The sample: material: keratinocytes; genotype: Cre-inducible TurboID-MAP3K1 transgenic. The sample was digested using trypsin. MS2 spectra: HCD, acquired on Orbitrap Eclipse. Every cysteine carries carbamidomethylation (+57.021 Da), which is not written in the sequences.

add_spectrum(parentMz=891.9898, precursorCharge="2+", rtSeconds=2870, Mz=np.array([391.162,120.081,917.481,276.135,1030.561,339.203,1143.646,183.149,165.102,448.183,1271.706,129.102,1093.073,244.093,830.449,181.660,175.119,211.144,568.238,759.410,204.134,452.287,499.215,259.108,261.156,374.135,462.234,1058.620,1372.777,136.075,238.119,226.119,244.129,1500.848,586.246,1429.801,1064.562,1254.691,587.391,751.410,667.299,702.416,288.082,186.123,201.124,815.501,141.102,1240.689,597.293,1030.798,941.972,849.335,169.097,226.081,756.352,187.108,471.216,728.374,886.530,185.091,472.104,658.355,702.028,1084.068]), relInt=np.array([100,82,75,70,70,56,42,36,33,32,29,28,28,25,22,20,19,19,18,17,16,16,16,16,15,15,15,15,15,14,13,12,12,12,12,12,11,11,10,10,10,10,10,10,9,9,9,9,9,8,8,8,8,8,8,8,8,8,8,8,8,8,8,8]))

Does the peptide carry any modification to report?
No reportable modification.

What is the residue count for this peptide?
16 residues.

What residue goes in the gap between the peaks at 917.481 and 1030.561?
A residue mass of 113.084, that of leucine or isoleucine (L/I), matches the observed gap of 113.080.

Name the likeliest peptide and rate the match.
SDVPIQLLSATNQIQR
How sure: 0.95
Other contenders: none

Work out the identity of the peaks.
917.481 y8, 1030.561 y9, 339.203 internal-PIQ, 1143.646 y10, 1271.706 y11, 830.449 y7, 175.119 y1, 759.410 y6, 452.287 internal-PIQL, 1254.691 y11-NH3

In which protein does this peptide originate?
Rho guanine nucleotide exchange factor 18 (Arhgef18, Q6P9R4), residues 1259 to 1274.

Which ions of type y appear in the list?
y1, y6, y7, y8, y9, y10 and y11.

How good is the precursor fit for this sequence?
The expected m/z is 891.9891, making the error +0.8 ppm.

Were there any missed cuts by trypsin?
No, none.